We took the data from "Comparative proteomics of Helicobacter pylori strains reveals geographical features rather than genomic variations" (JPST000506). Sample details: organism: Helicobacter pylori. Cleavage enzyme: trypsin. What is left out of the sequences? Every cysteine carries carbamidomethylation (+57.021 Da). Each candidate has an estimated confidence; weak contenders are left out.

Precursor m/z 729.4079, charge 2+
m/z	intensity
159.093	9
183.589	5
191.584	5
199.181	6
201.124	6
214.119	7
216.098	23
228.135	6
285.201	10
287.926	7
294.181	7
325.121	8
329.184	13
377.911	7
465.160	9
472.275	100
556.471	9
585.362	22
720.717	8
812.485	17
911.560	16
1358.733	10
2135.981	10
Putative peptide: SIVTAIDQAERVR
Probability correct: 90%
Elemental formula: C61H108N20O21
Calculated monoisotopic mass: 1456.7998 Da
Precursor mass error: +1.0 ppm
Intensity explained: 40%
Backbone bonds with an ion: 3 of 12
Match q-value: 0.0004
Protein match: Uncharacterized protein (AA977_00165, A0A1A9HCG4)
Organism: Helicobacter pylori
Neutral mass: 1456.801 Da
Peak assignments:
mz,ion
201.124,b2
472.275,b5
585.362,b6